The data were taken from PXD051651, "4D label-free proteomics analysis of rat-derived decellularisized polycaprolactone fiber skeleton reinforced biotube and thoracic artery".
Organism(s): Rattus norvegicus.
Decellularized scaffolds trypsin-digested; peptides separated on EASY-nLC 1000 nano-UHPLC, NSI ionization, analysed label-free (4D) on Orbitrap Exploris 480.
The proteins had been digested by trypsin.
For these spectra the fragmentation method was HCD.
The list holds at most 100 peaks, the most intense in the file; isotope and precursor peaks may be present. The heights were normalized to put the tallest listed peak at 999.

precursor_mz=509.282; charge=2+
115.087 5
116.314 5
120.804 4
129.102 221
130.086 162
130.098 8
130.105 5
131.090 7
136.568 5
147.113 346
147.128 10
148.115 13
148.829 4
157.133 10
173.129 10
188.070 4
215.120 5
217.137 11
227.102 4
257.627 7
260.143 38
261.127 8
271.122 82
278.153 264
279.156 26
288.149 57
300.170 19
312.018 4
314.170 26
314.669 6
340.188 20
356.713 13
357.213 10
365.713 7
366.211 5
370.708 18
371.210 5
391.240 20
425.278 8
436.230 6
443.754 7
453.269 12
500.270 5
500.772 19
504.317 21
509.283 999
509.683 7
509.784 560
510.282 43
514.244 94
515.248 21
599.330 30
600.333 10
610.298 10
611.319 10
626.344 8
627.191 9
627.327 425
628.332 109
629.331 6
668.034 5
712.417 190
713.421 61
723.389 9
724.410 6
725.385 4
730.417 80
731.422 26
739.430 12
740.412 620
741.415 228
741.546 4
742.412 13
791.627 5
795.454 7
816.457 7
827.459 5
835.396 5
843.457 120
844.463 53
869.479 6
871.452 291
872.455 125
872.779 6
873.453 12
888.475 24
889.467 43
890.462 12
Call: MRPELIMK
Confidence: 0.99
Calculated mass: 1016.5511 Da
Protein match: V-type proton ATPase 16 kDa proteolipid subunit c (Atp6v0c, P63081)
Taxon: Rattus norvegicus
Precursor neutral mass: 1016.549 Da
Residues the ladder does not order: M1-R2, P3-E4
Assignments: 509.28 p++ | 740.41 b6 | 509.78 p++ isotope | 627.33 b5 | 147.11 y1 | 871.45 b7 | 278.15 y2 | 741.42 b6 isotope | 129.10 y1-H2O | 712.42 a6 | 130.09 y1-NH3 | 872.46 b7 isotope | 843.46 a7 | 628.33 b5 isotope | 514.24 b4 | 271.12 b2-NH3 | 730.42 y6 | 713.42 a6 isotope | 288.15 b2 | 844.46 a7 isotope | 510.28 p++ 2nd isotope | 260.14 y2-H2O | 599.33 a5 | 279.16 y2 isotope | 731.42 y6 isotope | 314.17 b5++ | 515.25 b4 isotope | 504.32 y4 | 340.19 PEL internal | 391.24 y3 | 500.77 p-NH3++ | 370.71 b6++ | 148.12 y1 isotope | 742.41 b6 2nd isotope | 453.27 PELI internal | 873.45 b7 2nd isotope | 610.30 b5-NH3 | 600.33 a5 isotope | 723.39 b6-NH3 | 261.13 y2-NH3 | 131.09 y1-NH3 isotope | 257.63 b4++ | 365.71 y6++ | 629.33 b5 2nd isotope | 314.67 b5++ isotope | 436.23 b7++ | 371.21 b6++ isotope | 130.11 y1-H2O isotope | 366.21 y6++ isotope | 227.10 PE internal